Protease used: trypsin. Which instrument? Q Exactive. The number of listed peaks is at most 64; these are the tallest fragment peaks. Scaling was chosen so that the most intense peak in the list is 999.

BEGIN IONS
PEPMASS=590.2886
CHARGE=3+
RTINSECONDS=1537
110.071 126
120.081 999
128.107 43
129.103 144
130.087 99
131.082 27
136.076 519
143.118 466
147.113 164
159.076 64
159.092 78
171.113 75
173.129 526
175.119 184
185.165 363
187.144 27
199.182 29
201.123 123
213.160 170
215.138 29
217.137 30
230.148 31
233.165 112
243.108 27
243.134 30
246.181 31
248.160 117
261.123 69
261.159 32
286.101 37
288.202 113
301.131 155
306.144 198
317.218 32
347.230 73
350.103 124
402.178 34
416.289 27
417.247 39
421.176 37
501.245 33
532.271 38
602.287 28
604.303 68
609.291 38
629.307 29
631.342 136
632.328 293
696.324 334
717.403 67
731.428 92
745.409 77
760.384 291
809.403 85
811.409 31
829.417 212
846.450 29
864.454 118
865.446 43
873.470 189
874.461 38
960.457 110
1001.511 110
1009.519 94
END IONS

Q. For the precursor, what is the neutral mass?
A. By the relation M = (m/z − 1.00728) × 3, M is 1767.844 Da.

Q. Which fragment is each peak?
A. 110.071 immonium H, 129.103 y1-H2O, 130.087 y1-NH3, 136.076 immonium Y, 147.113 y1, 173.129 a2, 201.123 b2, 230.148 y2-H2O, 248.160 y2, 347.230 y3, 350.103 internal-SM[Oxidation]D, 402.178 internal-YHT, 501.245 b4, 602.287 b5, 609.291 y5, 632.328 y6-CH4SO, 696.324 y6, 745.409 y7-CH4SO, 809.403 y7, 811.409 b7-H2O, 829.417 b7, 960.457 b8

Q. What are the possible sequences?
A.
- SIYHTLNMLSM[Oxidation]DVTK (confidence 90%)